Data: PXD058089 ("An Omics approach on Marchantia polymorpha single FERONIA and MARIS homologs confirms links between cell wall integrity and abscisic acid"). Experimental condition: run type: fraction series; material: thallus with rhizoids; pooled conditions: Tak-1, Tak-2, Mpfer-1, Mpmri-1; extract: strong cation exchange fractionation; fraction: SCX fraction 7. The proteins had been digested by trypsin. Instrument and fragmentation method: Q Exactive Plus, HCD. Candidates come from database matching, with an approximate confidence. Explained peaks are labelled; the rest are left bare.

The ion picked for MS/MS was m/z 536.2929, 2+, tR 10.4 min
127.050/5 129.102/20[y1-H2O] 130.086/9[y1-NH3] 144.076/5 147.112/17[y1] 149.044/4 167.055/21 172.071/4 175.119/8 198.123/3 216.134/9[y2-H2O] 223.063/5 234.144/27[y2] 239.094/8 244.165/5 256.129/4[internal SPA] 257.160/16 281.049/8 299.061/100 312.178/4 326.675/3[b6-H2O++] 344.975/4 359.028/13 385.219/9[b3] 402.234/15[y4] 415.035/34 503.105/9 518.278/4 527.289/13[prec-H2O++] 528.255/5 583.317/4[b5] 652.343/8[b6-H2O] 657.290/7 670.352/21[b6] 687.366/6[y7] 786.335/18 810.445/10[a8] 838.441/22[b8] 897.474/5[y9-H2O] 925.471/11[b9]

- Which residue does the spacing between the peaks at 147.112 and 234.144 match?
  The separation is 87.032, consistent with serine (S) at residue mass 87.032.

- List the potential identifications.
  RVEPTSPASK
Match confidence: 99%
Other contenders: -

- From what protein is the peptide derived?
  PDZ domain-containing protein (Mp_3g23130, A0AAF6B3V1), residues 409 to 418; the same sequence is also encoded elsewhere (other genes: 1).

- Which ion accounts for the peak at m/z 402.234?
  The ion y4 accounts for m/z 402.234: the last 4 residues (PASK), charge 1+.